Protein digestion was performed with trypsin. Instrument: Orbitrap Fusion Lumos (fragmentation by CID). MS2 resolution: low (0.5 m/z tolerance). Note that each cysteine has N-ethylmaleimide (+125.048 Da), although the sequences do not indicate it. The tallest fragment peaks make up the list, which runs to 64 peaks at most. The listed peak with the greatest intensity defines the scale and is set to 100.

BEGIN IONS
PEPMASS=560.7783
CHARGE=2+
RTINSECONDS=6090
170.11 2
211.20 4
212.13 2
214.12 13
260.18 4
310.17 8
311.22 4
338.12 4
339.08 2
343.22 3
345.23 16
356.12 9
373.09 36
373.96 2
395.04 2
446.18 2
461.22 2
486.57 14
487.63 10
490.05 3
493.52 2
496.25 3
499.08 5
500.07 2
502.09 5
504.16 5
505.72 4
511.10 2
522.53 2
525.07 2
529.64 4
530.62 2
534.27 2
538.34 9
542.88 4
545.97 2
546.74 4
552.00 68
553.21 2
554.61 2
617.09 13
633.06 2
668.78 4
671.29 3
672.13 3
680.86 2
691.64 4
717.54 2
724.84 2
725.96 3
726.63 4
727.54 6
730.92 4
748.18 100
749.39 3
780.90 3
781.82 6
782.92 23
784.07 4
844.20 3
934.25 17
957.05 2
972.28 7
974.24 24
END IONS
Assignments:
y2 +LK: 260.18
y4 +EI: 502.09
y5 +D: 617.09
y6 +M: 748.18
y7 +W: 934.25
b3 +WWM: 504.16
b7: 974.24
y3-17: 356.12
a2: 345.23
y3 or b2: 373.09
parent-18(2+): 552.00
Shortlist: {"WWMDEILK": "99%"}
Formula: C54H77N11O13S; Intensity explained: 57%; Measured neutral mass: 1119.542 Da